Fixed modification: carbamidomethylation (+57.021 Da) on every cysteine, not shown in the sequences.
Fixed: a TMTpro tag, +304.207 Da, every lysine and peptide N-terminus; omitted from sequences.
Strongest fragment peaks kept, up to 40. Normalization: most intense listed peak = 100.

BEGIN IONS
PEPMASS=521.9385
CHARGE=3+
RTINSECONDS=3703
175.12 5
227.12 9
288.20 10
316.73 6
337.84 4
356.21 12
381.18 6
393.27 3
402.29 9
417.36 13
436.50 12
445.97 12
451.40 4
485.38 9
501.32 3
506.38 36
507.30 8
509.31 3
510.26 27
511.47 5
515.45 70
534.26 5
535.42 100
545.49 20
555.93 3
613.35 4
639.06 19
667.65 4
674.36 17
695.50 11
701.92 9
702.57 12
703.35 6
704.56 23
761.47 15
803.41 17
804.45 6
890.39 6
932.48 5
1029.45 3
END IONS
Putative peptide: MVPEEEQELR [0.99]
Mods: only the fixed ones
Elemental formula: C60[13C]7H111N15[15N]2O23S
Calculated monoisotopic mass: 1562.7935 Da
Cleavages seen: 9 of 9
Precursor neutral mass: 1562.794 Da
Stretches of unproven order: none
Interpreted peaks: 175.12 -> y(1); 288.20 -> y(2); 337.84 -> y(5)++; 393.27 -> y(6)-H2O++; 402.29 -> y(6)++; 417.36 -> y(3); 436.50 -> b(1); 445.97 -> b(5)++; 501.32 -> b(6)-H2O++; 506.38 -> y(8)-H2O++; 510.26 -> b(6)++; 515.45 -> y(8)++; 535.42 -> b(2); 545.49 -> y(4); 555.93 -> y(9)-H2O++; 639.06 -> b(8)++; 674.36 -> y(5); 695.50 -> b(9)++; 761.47 -> b(4); 803.41 -> y(6); 804.45 -> y(6) M+1; 890.39 -> b(5); 932.48 -> y(7); 1029.45 -> y(8)

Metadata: The sample under study is from Mus musculus. Conditions of this sample: material: retina; mixed conditions: nine mouse strains at 4, 12 and 18 months, both sexes, plus pooled carrier channel. Protein digestion was performed with trypsin. Which instrument and fragmentation? Orbitrap Eclipse and CID. Low-resolution MS/MS; allow 0.5 m/z on fragment masses.